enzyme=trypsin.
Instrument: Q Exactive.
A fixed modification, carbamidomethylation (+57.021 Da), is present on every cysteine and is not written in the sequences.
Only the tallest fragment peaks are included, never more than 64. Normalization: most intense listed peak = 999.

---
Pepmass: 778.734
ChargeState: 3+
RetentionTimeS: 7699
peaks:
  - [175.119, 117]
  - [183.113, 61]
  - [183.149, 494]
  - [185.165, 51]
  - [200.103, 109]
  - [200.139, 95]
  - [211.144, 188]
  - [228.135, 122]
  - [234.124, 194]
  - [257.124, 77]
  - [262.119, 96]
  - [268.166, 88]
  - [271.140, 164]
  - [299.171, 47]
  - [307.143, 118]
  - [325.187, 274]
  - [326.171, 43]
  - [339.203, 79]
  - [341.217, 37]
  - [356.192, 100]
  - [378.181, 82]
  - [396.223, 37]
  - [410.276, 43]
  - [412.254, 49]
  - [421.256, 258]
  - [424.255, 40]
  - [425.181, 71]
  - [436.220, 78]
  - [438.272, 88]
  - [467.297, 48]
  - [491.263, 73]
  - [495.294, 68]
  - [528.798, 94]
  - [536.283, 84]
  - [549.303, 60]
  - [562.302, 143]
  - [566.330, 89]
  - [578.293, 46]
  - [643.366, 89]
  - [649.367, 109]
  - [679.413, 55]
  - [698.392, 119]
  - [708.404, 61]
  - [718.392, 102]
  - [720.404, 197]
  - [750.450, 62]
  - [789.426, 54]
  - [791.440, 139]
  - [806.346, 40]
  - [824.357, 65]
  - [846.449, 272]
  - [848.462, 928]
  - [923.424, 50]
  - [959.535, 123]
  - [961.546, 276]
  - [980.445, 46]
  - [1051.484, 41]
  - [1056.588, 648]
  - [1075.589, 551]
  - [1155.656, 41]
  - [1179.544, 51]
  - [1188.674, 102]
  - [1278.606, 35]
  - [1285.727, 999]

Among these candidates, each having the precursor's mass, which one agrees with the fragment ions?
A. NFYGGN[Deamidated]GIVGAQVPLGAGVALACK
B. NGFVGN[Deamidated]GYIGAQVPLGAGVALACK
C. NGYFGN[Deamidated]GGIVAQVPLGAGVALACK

Option A, NFYGGN[Deamidated]GIVGAQVPLGAGVALACK.

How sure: 95%
Fragment ions: 228.135 int(VGA), 234.124 a2, 257.124 int(GAQ), 262.119 b2, 268.166 int(PLG), 299.171 int(AQV), 307.143 y2, 325.187 int(QVP), 339.203 int(PLGA), 341.217 int(IVGA), 356.192 int(VGAQ), 378.181 y3, 396.223 int(AQVP), 425.181 b3, 438.272 int(QVPL), 491.263 y4, 495.294 int(PLGAGV), 528.798 y11 2+, 562.302 y5, 718.392 y7, 789.426 y8, 806.346 b8-H2O, 824.357 b8, 846.449 y9, 923.424 b9, 959.535 y10, 980.445 b10, 1051.484 b11, 1056.588 y11, 1155.656 y12, 1179.544 b12, 1278.606 b13